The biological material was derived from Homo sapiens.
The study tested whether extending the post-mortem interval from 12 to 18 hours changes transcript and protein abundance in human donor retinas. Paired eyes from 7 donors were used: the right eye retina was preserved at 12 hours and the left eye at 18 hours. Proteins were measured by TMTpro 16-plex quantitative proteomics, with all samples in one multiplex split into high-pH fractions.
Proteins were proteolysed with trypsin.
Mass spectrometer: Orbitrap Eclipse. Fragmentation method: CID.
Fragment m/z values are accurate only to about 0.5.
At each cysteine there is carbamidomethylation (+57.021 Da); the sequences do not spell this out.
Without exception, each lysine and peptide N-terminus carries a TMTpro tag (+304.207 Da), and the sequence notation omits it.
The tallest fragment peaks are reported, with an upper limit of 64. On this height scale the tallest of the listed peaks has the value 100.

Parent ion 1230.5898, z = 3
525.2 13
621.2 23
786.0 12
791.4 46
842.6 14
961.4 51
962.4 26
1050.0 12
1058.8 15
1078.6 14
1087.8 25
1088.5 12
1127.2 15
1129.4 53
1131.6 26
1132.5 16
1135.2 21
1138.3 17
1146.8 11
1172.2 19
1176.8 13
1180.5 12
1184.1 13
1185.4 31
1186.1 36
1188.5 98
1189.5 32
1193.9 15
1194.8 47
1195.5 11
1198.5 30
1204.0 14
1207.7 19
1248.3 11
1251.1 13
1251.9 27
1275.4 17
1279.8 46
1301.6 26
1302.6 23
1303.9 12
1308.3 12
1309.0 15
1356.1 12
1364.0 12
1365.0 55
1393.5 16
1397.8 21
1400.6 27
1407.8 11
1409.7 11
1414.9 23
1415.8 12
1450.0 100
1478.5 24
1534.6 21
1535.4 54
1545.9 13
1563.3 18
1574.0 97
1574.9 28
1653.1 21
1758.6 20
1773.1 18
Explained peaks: 621.2 (y6), 791.4 (y8), 961.4 (y10), 1131.6 (y12), 1188.5 (y13), 1301.6 (y14), 1414.9 (y15), 842.6 (b5), 1407.8 (b10), 786.0 (b11++), 1087.8 (b17++), 1138.3 (b18++), 1194.8 (b19++), 1251.1 (b20++), 1279.8 (b21++), 1308.3 (b22++), 1365.0 (b23++), 1393.5 (b24++), 1450.0 (b25++), 1478.5 (b26++), 1534.6 (b27++), 1563.3 (b28++), 1397.8 (y15-NH3), 1078.6 (b17-H2O++), 962.4 (y10 M+1), 1132.5 (y12 M+1), 1189.5 (y13 M+1), 1302.6 (y14 M+1), 1415.8 (y15 M+1)
Assignment: GHTELDTAFMYSDGQSETILGGLGLGLGGGDCR with an M+1 precursor
Estimated probability: 0.85
Elemental formula: C150[13C]7H247N41[15N]2O55S2
Theoretical neutral mass: 3687.7470 Da
Matched intensity: 53%
Cleavages seen: 15 of 32
Observed mass: 3688.748 Da (M+1 peak)